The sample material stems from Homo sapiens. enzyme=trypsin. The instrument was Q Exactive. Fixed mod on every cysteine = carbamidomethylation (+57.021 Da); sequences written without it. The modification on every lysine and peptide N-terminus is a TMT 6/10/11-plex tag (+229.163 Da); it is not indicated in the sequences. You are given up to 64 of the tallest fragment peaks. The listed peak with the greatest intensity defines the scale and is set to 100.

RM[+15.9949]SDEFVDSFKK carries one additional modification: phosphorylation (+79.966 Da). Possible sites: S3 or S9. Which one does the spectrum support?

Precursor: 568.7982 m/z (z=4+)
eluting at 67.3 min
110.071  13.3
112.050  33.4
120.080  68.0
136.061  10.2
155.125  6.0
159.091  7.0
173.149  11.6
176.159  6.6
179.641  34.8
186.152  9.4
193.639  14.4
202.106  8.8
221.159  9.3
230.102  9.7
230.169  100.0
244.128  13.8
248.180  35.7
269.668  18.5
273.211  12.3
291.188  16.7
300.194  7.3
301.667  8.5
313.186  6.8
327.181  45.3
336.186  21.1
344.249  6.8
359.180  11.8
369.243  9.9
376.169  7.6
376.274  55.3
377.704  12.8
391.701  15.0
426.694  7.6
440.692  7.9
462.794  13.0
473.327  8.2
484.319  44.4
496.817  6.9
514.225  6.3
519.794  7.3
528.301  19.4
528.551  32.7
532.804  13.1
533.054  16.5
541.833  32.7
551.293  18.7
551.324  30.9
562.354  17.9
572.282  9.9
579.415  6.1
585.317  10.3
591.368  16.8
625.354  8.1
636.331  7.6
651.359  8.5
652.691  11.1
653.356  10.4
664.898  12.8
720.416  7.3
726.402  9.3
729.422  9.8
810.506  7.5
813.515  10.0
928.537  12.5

Take y4^2 at 484.319, y5^2 at 541.833 and y6^2 at 591.368: this evidence fits S3 and not S9. The modification is on S3: RM[+15.9949]S[+79.9663]DEFVDSFKK.

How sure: 0.99
Peak identities:
120.080: immonium F
193.639: b1^2
230.169: cleaved tag
301.667: b3-H3PO4^2
359.180: b4-H3PO4^2
376.274: y1
484.319: y4^2
541.833: y5^2
591.368: y6^2
664.898: y7^2
720.416: y8-H2O^2
729.422: y8^2